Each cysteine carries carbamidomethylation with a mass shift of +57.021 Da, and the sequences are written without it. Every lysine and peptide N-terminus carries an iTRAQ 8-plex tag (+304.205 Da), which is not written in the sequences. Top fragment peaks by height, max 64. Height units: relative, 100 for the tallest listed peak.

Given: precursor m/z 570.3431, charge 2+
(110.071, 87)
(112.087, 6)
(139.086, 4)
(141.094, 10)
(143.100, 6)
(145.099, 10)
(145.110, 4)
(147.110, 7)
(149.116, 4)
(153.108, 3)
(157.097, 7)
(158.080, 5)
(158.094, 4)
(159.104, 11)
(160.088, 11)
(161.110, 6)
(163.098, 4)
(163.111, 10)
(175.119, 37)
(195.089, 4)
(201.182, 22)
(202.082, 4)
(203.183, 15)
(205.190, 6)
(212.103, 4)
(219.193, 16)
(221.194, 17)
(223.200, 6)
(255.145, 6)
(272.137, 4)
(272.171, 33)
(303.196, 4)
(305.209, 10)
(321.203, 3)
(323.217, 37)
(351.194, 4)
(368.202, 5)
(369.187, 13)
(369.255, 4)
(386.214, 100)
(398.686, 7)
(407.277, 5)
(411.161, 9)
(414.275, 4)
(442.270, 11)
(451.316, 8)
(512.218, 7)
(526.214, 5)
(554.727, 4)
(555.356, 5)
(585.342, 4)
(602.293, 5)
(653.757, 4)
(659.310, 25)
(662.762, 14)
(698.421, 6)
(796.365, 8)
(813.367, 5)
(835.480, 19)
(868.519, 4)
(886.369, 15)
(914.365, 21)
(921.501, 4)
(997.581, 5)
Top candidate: HIIAEPR
How sure: about even, 50%
Could also be: HRGGRPR - about even, 40%
Fragment ions for the first candidate: 110.071 = immonium H, 112.087 = immonium R-NH3, 158.094 = y1-NH3, 175.119 = y1, 255.145 = y2-NH3, 272.171 = y2, 414.275 = a1, 442.270 = b1, 555.356 = b2, 585.342 = y5, 698.421 = y6, 868.519 = b5

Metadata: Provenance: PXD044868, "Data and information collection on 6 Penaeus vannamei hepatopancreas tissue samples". Taxon: Penaeus vannamei. Sample details: material: hepatopancreas; treatment: white spot syndrome virus infection; time: 12 h post infection. Enzymatic digestion was performed using trypsin. Instrument | Q Exactive HF.